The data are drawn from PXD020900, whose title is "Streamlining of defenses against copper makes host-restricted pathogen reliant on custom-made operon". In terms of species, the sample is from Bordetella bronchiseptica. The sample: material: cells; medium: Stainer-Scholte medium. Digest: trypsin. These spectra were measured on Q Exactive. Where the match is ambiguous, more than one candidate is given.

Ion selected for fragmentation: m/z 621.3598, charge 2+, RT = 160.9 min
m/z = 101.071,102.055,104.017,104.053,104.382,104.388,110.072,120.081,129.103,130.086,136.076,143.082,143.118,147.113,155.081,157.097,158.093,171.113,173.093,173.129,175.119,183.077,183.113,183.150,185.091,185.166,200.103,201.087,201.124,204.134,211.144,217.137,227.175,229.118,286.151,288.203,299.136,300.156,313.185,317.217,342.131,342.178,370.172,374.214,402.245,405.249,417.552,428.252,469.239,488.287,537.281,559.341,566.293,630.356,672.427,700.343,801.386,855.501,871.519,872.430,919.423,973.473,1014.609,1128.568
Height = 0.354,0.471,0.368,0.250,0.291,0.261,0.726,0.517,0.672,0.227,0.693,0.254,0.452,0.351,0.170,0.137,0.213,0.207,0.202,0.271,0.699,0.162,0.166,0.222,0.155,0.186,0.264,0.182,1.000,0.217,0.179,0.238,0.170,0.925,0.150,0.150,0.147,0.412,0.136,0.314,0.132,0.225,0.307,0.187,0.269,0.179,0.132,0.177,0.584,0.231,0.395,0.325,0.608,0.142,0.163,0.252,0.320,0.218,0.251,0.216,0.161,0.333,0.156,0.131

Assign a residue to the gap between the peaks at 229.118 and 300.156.
It works out to 71.038, which fits alanine (A) (residue mass 71.037).

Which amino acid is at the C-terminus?
The residue is lysine (K).

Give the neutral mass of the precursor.
The value is 1240.705 Da, the product of (m/z − 1.00728) and 2.

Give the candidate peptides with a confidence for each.
VEAAAQILELGK (prob. 99%)

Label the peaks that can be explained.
{"immonium Q": 101.071, "immonium E": 102.055, "y1-H2O": 129.103, "y1-NH3": 130.086, "y1": 147.113, "a2": 201.124, "y2": 204.134, "b2": 229.118, "b3": 300.156, "internal AQI": 313.185, "y3": 317.217, "internal AAAQ": 342.178, "y4-H2O": 428.252, "y5": 559.341, "y6": 672.427, "y8": 871.519}

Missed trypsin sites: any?
No.